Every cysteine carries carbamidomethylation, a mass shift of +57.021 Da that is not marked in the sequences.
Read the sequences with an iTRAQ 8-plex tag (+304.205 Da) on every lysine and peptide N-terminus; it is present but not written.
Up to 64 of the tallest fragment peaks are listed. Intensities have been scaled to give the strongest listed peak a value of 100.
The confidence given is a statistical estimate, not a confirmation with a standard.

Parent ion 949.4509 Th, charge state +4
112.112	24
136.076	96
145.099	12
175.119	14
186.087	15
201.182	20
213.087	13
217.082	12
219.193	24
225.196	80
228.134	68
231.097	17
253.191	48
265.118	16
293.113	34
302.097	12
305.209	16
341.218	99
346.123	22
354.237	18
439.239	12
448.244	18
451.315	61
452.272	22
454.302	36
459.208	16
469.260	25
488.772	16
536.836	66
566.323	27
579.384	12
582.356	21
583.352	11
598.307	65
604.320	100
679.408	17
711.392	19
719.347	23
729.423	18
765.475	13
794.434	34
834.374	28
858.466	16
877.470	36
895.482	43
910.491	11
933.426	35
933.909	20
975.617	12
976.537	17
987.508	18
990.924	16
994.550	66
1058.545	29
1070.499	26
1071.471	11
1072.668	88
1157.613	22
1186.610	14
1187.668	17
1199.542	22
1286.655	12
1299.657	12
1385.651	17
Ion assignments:
mz,ion
175.119,y1
604.320,y6
719.347,y7
834.374,y8
1070.499,y10
1199.542,y11
1385.651,y13
990.924,y18^2+
566.323,b2
679.408,b3
794.434,b4
895.482,b5
994.550,b6
1157.613,b7
1286.655,b8
877.470,b5-H2O
976.537,b6-H2O
302.097,int. DGE
459.208,int. TEID
136.076,immonium Y
Best match: FNLDTVYEGQTEIDGEMYSVEHVDDGPGAFR, 90%
Molecular formula: C159[13C]7H244N41[15N]O58S; Error: +10.1 ppm; Cleavages seen: 15 of 30; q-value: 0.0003; Measured neutral mass: 3793.774 Da

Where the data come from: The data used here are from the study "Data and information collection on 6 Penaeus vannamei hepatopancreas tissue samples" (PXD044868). Taxon: Penaeus vannamei. Conditions of this sample: material: hepatopancreas; treatment: white spot syndrome virus infection; time: 12 h post infection. The enzyme used for digestion was trypsin. Mass spectrometer used: Q Exactive HF.